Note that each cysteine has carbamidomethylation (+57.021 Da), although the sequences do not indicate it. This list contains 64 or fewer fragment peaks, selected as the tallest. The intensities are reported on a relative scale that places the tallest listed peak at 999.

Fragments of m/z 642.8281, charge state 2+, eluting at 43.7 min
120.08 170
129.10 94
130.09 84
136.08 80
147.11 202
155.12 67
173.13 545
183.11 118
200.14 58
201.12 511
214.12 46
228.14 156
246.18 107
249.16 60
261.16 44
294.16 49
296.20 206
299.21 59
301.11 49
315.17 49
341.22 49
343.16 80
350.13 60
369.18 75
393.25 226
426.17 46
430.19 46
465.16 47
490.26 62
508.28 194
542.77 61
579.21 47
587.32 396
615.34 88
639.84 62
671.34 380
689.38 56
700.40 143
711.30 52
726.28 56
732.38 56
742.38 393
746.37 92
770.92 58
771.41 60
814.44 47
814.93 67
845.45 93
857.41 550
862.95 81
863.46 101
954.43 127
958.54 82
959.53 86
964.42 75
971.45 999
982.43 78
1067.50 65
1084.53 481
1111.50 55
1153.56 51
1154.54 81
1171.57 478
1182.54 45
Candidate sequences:
- LSLNDAYDFVK (prob. 0.99)
Mods: none
Monoisotopic mass: 1283.6398 Da
Precursor mass error: +1.5 ppm
Intensity explained: 74%
Bonds covered: 10 of 10
Source protein: Dual specificity protein phosphatase 7 (DUSP7, Q16829)
Protein positions: 352-362
Order taken from the database: none
Explained peaks:
m/z 120.08: imm F
m/z 129.10: y_1-H2O
m/z 130.09: y_1-NH3
m/z 136.08: imm Y
m/z 147.11: y_1
m/z 173.13: a_2
m/z 183.11: b_2-H2O
m/z 200.14: internal-LN-CO
m/z 201.12: b_2
m/z 228.14: internal-LN
m/z 246.18: y_2
m/z 296.20: b_3-H2O
m/z 301.11: internal-NDA
m/z 315.17: internal-SLN
m/z 343.16: internal-LND
m/z 350.13: internal-DAY
m/z 393.25: y_3
m/z 426.17: internal-YDF
m/z 430.19: internal-SLND
m/z 465.16: internal-DAYD
m/z 490.26: y_4-H2O
m/z 508.28: y_4
m/z 542.77: y_9²⁺
m/z 671.34: y_5
m/z 742.38: y_6
m/z 857.41: y_7
m/z 954.43: y_8-NH3
m/z 971.45: y_8
m/z 1067.50: y_9-NH3
m/z 1084.53: y_9
m/z 1153.56: y_10-H2O
m/z 1154.54: y_10-NH3
m/z 1171.57: y_10

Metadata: The analysed material came from Homo sapiens. The method of fragmentation was HCD.